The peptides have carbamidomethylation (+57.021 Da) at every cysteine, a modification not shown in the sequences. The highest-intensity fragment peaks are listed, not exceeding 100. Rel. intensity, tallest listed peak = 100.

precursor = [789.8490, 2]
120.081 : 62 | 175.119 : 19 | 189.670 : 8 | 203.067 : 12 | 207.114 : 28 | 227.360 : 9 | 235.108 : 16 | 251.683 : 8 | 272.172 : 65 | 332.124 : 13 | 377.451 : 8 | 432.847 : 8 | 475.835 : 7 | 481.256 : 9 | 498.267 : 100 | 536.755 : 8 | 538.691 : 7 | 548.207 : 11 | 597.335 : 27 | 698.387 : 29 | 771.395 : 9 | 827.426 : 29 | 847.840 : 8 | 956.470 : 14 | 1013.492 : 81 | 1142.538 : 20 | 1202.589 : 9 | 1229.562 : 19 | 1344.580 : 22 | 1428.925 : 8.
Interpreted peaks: Imm-F (120.081), y(1) (175.119), int(SD) (203.067), a(2) (207.114), b(2) (235.108), y(2) (272.172), b(3)-H2O (332.124), y(4) (498.267), y(5) (597.335), y(6) (698.387), y(7) (827.426), y(8) (956.470), y(9) (1013.492), y(10) (1142.538), y(11) (1229.562)
Candidates, best first:
1. FSDSEGEETVPEPR	0.99
Modifications: none; Elemental formula: C66H99N17O28; Theoretical neutral mass: 1577.6845 Da; Matched intensity: 79%; Bond coverage: 11 of 13; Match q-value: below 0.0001; Protein match: Battenin (CLN3, Q13286); Residues whose order the peaks leave open: F1-S2, P11-E12

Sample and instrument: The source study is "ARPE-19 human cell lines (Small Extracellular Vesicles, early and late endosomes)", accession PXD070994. The analysed material came from Homo sapiens. Conditions of this sample: strain: ARPE-19; material: late endosomes; genotype: wild type. Protease: trypsin. The spectra were recorded on Q Exactive HF.